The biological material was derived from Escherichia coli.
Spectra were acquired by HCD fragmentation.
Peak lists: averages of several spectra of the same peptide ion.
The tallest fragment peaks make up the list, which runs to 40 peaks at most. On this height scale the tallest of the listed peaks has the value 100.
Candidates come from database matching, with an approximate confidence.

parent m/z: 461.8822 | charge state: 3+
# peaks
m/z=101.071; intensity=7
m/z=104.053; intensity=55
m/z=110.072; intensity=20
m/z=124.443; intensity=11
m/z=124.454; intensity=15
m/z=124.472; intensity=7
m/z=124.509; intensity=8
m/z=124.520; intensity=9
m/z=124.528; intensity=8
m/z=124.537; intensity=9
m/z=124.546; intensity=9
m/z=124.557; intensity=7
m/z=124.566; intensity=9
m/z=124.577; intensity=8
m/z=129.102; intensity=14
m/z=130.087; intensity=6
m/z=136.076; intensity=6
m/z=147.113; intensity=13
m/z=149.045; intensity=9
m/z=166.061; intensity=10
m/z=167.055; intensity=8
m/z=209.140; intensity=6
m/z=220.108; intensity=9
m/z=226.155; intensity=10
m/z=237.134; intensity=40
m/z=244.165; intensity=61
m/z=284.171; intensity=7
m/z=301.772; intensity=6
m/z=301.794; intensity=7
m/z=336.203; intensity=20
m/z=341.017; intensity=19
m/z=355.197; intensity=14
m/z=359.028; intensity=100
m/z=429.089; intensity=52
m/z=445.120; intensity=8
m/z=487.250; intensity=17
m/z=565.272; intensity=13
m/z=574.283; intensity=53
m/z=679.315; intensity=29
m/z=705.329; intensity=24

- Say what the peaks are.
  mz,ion
147.113,y1 +K
244.165,y2 +P
487.250,y4 +DQ
574.283,y5 +S
705.329,y6 +M
237.134,b2 +VH
336.203,b3 +V
565.272,b6 +GGD
679.315,b7 +N
129.102,y1-H2O
130.087,y1-NH3
226.155,y2-H2O
355.197,y3-NH3
209.140,a2
101.071,Q immonium
104.053,M immonium
110.072,H immonium

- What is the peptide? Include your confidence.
  VHVGGDNMSDQPK
Chance of being right: 99%

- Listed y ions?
  y1, y2, y4, y5 and y6.

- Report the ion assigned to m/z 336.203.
  The ion at m/z 336.203 is b3, corresponding to the first 3 residues (VHV), charge 1+.

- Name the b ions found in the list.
  b2, b3, b6 and b7.

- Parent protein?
  Superoxide dismutase [Cu-Zn] (sodC, P0AGD1), residues 146 to 158.